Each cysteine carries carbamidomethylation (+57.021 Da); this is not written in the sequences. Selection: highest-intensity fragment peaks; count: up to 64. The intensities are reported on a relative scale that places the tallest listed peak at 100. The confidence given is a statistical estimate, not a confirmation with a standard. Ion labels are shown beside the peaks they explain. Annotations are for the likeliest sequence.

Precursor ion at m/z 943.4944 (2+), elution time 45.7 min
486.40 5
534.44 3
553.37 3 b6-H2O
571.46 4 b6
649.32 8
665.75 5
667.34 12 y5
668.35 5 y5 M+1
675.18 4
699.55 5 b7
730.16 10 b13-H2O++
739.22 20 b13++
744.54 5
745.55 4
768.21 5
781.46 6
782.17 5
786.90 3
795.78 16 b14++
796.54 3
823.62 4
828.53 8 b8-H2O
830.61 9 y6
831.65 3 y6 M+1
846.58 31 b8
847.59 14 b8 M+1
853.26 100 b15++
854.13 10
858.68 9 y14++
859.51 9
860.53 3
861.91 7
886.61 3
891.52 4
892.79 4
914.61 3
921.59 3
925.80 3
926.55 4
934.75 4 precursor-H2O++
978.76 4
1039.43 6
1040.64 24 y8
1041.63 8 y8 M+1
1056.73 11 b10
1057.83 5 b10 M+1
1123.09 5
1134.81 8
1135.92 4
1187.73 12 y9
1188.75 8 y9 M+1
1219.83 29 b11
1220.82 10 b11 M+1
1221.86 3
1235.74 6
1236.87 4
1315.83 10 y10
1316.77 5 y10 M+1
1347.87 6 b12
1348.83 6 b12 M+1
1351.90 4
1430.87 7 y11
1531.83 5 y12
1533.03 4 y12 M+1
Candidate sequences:
#1 VAALTDKFPLYKELDY	confident, 99%
Modified residues: none
Formula: C90H136N18O26
Theoretical neutral mass: 1884.9873 Da
Mass error: -6.9 ppm
Explained intensity: 72%
Cleavages seen: 12 of 15
Protein match: Serine hydroxymethyltransferase (glyA, P39148)
Order taken from the database: V1-A2, A3-L4, P9-L10

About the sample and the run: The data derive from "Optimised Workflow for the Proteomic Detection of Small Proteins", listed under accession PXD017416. The specimen is from Bacillus subtilis subsp. subtilis str. 168. The sample: strain: 168 trp+; material: cells (intracellular proteins); extract: Arg-C digest; method: LTQ Orbitrap Elite, CID. Fragmentation used: CID. Fragment masses are of low resolution, good to about 0.5 m/z.